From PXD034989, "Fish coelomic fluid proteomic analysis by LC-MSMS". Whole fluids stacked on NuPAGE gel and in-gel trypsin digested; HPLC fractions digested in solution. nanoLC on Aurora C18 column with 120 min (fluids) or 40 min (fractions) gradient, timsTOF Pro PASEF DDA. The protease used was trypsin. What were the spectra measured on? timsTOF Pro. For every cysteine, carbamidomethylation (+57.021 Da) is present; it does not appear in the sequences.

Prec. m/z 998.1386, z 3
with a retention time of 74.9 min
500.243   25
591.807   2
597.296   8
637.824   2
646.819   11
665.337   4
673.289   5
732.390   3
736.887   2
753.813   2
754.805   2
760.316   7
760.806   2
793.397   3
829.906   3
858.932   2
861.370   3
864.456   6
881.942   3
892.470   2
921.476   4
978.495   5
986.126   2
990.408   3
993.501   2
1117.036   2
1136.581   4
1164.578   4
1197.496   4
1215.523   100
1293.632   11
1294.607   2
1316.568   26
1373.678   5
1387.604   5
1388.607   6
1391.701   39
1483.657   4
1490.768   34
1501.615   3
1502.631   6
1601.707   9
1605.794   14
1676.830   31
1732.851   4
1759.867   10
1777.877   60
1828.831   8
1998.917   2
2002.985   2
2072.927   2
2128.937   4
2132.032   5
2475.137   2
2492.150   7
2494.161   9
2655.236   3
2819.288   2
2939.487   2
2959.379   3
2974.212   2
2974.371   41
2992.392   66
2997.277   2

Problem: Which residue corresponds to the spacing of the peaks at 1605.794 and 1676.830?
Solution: Difference 71.036, in line with alanine (A) (residue mass 71.037).

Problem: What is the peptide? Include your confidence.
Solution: RDDLPPGLGGWQVVDATPQETSDGYYR - 0.99

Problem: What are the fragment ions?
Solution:
500.24  b4
597.30  b5
646.82  b12(2+)
673.29  y5
736.89  b14-H2O(2+)
760.32  y6
829.91  b16-H2O(2+)
861.37  y7
864.46  b8
921.48  b9
978.50  b10
990.41  y8
1117.04  b21(2+)
1136.58  a11
1164.58  b11
1215.52  y10
1294.61  y24-H2O(2+)
1316.57  y11
1373.68  b13-H2O
1387.60  y12
1388.61  y12 M+1
1391.70  b13
1490.77  b14
1502.63  y13
1601.71  y14
1605.79  b15
1676.83  b16
1759.87  b17-H2O
1777.88  b17
1828.83  y16
2002.99  b19
2128.94  y19
2132.03  b20
2475.14  b24-NH3
2492.15  b24
2655.24  b25
2819.29  y26-NH3
2992.39  p

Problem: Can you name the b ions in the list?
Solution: b4, b5, b8, b9, b10, b11, b12, b13, b14, b15, b16, b17, b19, b20, b21, b24 and b25.

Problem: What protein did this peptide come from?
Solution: Transglutaminase-like domain-containing protein (LOC116057795, A0A8C9YM72, Sander lucioperca), residues 326 to 352; the same sequence is also encoded elsewhere (other genes: 4).

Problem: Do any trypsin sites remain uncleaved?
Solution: Cleavage did not occur after R1; the total is 1.